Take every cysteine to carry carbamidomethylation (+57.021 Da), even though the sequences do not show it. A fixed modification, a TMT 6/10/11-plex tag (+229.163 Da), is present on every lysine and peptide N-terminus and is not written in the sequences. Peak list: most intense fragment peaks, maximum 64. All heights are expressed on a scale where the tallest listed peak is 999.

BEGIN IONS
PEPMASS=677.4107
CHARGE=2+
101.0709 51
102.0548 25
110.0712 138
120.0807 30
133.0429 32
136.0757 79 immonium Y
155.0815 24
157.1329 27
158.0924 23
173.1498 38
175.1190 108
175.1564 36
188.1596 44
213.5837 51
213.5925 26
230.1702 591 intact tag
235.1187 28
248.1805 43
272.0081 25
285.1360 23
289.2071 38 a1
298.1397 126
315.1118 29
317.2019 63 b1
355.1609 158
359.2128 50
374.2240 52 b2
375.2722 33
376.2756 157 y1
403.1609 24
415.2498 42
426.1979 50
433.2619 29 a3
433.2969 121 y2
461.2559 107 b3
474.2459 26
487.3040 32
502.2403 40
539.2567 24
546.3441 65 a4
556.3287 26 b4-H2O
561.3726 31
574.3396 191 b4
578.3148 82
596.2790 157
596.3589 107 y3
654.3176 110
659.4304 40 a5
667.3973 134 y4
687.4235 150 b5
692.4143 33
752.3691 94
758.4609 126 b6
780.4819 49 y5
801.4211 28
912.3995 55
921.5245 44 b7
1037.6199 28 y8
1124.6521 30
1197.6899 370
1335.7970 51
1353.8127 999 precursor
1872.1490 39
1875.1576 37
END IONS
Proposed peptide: SGSLIAYGK
Estimated probability: 0.99
Formula: C56[13C]8H106N12[15N]2O17
Calculated mass: 1352.8069 Da
Intensity explained: 56%
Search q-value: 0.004
Protein match: NAD(P) transhydrogenase, mitochondrial (NNT, Q13423)
Precursor neutral mass: 1352.807 Da
Order not shown by the fragments: none

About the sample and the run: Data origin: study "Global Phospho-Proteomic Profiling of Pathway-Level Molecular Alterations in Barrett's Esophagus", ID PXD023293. Taxon: Homo sapiens. The protein sample was treated with trypsin for digestion. The mass spectrometer used for acquisition was Q Exactive HF-X. Processing: isotope clusters collapsed and converted to charge 1; other peaks left as measured.